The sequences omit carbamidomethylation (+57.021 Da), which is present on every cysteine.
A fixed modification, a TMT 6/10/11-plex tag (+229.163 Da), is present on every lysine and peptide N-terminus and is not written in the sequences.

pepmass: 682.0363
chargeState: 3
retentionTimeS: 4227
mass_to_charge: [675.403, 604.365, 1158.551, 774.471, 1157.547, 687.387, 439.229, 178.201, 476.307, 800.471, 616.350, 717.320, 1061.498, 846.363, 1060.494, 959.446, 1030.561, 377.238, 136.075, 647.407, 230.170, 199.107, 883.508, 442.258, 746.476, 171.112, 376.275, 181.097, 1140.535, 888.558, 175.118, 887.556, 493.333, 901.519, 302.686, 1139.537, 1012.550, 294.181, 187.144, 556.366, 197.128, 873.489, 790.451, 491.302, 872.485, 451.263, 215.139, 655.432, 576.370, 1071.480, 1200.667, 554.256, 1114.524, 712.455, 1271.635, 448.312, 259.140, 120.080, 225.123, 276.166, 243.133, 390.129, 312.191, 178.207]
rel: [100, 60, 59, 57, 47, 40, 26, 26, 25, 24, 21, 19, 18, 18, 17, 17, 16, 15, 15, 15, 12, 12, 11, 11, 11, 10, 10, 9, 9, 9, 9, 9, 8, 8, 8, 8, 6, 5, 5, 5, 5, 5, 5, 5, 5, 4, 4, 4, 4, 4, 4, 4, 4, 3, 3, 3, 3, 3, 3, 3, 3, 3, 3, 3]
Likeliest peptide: FVQAVIPTIEYDYTR (99%)
Mods: only the fixed ones; Monoisotopic mass: 2043.0880 Da; Mass error: -0.4 ppm; Cleavages seen: 14 of 14; Source protein: Ubiquitin-like-conjugating enzyme ATG3 (Atg3, Q9CPX6); Organism: Mus musculus; Precursor neutral mass: 2043.087 Da; Residues whose order the peaks leave open: none
Fragment ions: 120.080 -> Imm-F; 136.075 -> Imm-Y; 171.112 -> AV internal; 175.118 -> y(1); 181.097 -> PT-H2O internal; 187.144 -> TI-CO internal; 197.128 -> TI-H2O internal; 199.107 -> PT internal; 215.139 -> TI internal; 225.123 -> IE-H2O internal; 230.170 -> whole tag; 243.133 -> IE internal; 259.140 -> y(2)-NH3; 276.166 -> y(2); 294.181 -> IPT-H2O internal; 312.191 -> IPT internal; 377.238 -> b(1); 439.229 -> y(3); 448.312 -> a(2); 476.307 -> b(2); 554.256 -> y(4); 576.370 -> a(3); 604.365 -> b(3); 647.407 -> a(4); 675.403 -> b(4); 717.320 -> y(5); 746.476 -> a(5); 774.471 -> b(5); 846.363 -> y(6); 887.556 -> b(6); 888.558 -> b(6) M+1; 959.446 -> y(7); 1060.494 -> y(8); 1061.498 -> y(8) M+1; 1139.537 -> y(9)-H2O; 1140.535 -> y(9)-H2O M+1; 1157.547 -> y(9); 1158.551 -> y(9) M+1

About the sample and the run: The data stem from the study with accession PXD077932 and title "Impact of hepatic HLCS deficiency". This one is from Mus musculus. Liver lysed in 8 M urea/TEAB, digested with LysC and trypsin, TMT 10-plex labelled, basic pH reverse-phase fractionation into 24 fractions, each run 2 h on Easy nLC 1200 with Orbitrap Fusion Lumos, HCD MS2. Experimental condition: run type: fraction series; material: liver; genotype: Hlcs floxed; time: 24 h fasted; tmt mix: eGFP-injected control and iCre-injected Hlcs liver knockout; fraction: 10. For digestion, trypsin was used. Instrument = Orbitrap Fusion Lumos; fragmentation = HCD.